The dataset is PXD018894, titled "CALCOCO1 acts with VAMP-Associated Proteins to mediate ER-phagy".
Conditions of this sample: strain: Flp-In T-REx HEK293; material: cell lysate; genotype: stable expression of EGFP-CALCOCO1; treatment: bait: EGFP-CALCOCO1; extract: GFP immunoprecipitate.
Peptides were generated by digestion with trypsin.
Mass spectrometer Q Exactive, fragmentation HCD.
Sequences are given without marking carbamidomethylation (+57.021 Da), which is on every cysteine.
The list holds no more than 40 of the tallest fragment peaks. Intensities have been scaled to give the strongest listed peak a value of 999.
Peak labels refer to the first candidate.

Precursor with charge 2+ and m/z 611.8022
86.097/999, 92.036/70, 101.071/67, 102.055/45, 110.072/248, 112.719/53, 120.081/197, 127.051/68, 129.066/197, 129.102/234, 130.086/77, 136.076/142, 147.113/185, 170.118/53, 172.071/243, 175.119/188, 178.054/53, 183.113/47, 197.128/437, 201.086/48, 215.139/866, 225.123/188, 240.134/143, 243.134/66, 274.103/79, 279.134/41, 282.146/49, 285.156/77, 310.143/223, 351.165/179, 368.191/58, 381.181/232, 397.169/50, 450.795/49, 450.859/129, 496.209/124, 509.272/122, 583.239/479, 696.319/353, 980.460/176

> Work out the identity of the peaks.
86.097  immonium L/I
102.055  a1
129.102  y1-H2O
130.086  y1-NH3
147.113  y1
172.071  int(GN)
215.139  a2
225.123  b2-H2O
243.134  b2
274.103  int(SDA)
282.146  b3-H2O
285.156  int(IGN)
310.143  y2
381.181  y3
397.169  b4-NH3
496.209  y4
509.272  b5-H2O
583.239  y5
696.319  y6

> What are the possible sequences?
EIGNIISDAM(+31.99)K
Assignment confidence: 0.90

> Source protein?
60 kDa heat shock protein, mitochondrial (HSPD1, P10809), residues 181 to 191.

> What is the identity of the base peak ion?
That peak, m/z 86.097, is immonium L/I: the immonium ion of leucine or isoleucine.